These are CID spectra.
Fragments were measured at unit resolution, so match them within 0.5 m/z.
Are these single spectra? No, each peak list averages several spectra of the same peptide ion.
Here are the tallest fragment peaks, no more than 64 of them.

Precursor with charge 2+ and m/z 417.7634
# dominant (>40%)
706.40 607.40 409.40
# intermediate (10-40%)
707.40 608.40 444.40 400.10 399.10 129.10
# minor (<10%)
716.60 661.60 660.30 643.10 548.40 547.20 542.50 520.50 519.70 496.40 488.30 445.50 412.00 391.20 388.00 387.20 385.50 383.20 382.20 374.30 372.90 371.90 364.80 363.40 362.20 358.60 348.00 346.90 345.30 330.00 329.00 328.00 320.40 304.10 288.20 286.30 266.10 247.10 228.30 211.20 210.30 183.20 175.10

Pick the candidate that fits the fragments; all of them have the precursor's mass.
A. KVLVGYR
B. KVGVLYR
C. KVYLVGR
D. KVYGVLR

Option: D; peptide: KVYGVLR. Matched b and y ions: 6 for A, 6 for B, 8 for C and 11 for D.

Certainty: 99%
Labelled peaks: 175.10 = y1 | 211.20 = b2-NH3 | 228.30 = b2 | 288.20 = y2 | 374.30 = b3-NH3 | 387.20 = y3 | 444.40 = y4 | 445.50 = y4 M+1 | 607.40 = y5 | 608.40 = y5 M+1 | 706.40 = y6 | 707.40 = y6 M+1